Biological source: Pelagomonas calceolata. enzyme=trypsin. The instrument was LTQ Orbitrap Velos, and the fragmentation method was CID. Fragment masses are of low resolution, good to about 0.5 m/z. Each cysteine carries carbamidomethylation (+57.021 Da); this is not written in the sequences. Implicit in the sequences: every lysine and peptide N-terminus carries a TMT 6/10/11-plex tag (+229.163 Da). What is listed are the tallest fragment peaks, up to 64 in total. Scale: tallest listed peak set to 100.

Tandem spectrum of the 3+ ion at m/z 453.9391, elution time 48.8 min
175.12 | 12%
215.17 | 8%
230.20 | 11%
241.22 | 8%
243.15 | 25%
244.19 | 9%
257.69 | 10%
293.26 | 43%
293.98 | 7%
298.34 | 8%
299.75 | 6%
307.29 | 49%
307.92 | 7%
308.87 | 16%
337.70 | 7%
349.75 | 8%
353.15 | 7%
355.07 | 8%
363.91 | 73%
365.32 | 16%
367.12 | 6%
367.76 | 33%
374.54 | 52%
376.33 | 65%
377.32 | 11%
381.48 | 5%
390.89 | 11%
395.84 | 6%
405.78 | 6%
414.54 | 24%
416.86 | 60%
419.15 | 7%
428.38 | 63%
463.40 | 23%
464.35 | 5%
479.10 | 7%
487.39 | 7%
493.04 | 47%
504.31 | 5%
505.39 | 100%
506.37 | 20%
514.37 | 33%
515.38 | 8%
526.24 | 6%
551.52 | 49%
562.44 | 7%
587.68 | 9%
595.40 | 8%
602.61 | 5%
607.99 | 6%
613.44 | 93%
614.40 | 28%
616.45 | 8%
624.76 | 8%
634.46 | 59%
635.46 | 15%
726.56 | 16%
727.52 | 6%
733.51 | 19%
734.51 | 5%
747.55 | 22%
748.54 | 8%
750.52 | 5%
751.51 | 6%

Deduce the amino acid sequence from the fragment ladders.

With a charge of 3+, the precursor at m/z 453.9391 amounts to 1358.795 Da as a neutral molecule.

y ions read from the C-terminal end; the starting point is water plus a proton (19.018):
y1 376.33: +357.31 = K(+229.16)
y2 505.39: +129.06 = E
y3 634.46: +129.07 = E
y4 747.55: +113.09 = L/I
MH+ exceeds the last y ion by 612.25, corresponding to a gap of unknown composition

b ladder (N-terminus first), start = proton (1.007):
b2 514.37: +513.36 = possibly F + H, or H + M(+15.99), or Q + R, after taking off the terminal +229.16 (order not shown)
b3 613.44: +99.07 = V
b4 726.56: +113.12 = L/I
Step from the last b ion to MH+ less water: 615.23 = a gap of unknown composition

Sequence with mass gaps: [513.36 Da]VLEEK. L is written for L/I.

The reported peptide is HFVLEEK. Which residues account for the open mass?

Gap 513.36 -> (tmt)-HF (513.290)
Total: 1358.796 Da calculated, 1358.795 Da from the precursor.

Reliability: very high
Peaks accounted for: 257.69 [b2^2+] | 307.29 [b3^2+] | 363.91 [b4^2+] | 365.32 [y4-H2O^2+] | 374.54 [y4^2+] | 376.33 [y1] | 377.32 [y1 isotope] | 428.38 [b5^2+] | 487.39 [y2-H2O] | 493.04 [b6^2+] | 505.39 [y2] | 506.37 [y2 isotope] | 514.37 [b2] | 515.38 [b2 isotope] | 595.40 [b3-H2O] | 613.44 [b3] | 614.40 [b3 isotope] | 616.45 [y3-H2O] | 634.46 [y3] | 635.46 [y3 isotope] | 726.56 [b4] | 727.52 [b4 isotope] | 747.55 [y4] | 748.54 [y4 isotope]